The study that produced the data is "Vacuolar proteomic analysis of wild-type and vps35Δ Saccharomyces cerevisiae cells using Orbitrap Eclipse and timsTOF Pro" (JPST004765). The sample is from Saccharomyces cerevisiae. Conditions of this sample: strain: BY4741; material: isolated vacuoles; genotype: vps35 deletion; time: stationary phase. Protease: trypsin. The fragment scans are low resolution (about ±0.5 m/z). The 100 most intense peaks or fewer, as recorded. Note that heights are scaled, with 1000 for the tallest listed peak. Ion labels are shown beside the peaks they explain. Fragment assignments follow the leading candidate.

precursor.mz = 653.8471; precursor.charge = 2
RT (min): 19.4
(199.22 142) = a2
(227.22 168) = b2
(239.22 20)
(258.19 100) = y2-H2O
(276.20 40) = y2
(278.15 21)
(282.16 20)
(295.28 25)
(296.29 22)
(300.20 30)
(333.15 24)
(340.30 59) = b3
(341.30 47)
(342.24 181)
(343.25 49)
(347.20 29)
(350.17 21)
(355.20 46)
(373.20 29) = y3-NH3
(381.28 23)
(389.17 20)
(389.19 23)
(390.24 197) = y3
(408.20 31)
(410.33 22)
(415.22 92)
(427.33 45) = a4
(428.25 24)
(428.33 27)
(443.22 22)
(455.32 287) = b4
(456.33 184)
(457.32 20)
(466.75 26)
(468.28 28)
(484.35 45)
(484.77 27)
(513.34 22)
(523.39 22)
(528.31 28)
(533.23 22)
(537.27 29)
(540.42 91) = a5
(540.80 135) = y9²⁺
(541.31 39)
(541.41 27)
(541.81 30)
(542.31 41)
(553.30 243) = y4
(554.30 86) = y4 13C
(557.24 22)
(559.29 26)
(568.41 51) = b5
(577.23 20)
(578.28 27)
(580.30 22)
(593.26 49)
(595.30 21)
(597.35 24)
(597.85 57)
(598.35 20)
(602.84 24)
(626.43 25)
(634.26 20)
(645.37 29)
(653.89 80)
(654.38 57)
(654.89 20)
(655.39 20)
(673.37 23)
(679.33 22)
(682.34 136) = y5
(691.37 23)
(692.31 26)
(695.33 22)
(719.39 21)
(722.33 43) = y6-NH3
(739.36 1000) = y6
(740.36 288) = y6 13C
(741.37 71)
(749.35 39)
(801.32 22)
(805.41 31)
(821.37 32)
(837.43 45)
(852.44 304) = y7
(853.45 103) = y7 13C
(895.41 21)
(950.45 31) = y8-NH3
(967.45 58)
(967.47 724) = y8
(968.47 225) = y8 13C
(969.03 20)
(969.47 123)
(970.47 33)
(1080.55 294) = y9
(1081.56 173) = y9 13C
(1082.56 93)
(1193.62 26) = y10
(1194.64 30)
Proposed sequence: LLIDLGEYNEK
Reliability: 0.99
Modifications: none | Elemental formula: C59H95N13O20 | Calculated mass: 1305.6816 Da | Precursor error: -1.5 ppm | Share of listed intensity explained: 65% | Backbone bonds with an ion: 9 of 10 | Source protein: Periplasmic acid trehalase ATH1 (ATH1, P48016) | Location: 1005-1015 | Taxon: Saccharomyces cerevisiae | Observed mass: 1305.680 Da | Order not fixed by the main ion series: E10-K11